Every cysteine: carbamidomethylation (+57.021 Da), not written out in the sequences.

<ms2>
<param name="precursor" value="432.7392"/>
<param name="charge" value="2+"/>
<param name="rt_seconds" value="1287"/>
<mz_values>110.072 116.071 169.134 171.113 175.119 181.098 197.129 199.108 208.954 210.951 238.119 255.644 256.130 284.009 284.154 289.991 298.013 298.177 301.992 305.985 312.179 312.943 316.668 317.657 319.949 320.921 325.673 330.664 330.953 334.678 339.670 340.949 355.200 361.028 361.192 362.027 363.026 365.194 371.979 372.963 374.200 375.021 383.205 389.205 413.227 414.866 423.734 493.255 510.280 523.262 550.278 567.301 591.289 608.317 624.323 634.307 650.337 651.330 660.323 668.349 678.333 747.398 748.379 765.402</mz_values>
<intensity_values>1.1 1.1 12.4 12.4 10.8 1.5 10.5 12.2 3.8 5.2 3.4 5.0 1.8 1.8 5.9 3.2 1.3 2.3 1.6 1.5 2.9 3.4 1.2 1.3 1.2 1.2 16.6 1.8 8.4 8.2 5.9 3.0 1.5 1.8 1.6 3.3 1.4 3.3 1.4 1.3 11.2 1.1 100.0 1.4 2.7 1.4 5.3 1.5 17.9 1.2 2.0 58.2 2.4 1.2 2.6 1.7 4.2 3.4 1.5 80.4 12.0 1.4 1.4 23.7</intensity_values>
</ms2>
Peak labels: y1 +R 175.12, y2 +H 312.18, y3 +T 413.23, y4 +P 510.28, y4(2+) 255.64, y5 +G 567.30, y5(2+) 284.15, y6 +T 668.35, y6(2+) 334.68, y7 +P 765.40, y7(2+) 383.21, b2 +VP 197.13, b3 +T 298.18, b4 +G 355.20, y4-NH3 493.26, y5-NH3 550.28, y6-H2O 650.34, y6-H2O(2+) 325.67, y7-H2O 747.40, y7-NH3 748.38, y7-H2O(2+) 374.20, a2 169.13, precursor-H2O(2+) 423.73, internal PT-CO 171.11, internal PT-H2O 181.10, internal PT 199.11, internal PTG-H2O 238.12, internal PTG 256.13, internal PTGPTH 591.29, imm H 110.07
ID: VPTGPTHR
Reliability: high
Close rivals: nothing close
Mods: none
Elemental formula: C37H61N13O11
Precursor mass error: +2.9 ppm
Source protein: Palmitoyltransferase ZDHHC5 (ZDHHC5, Q9C0B5)
Neutral mass: 863.464 Da
Residues whose order the peaks leave open: none

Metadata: In terms of species, the sample is from Homo sapiens. Fragmentation type: HCD.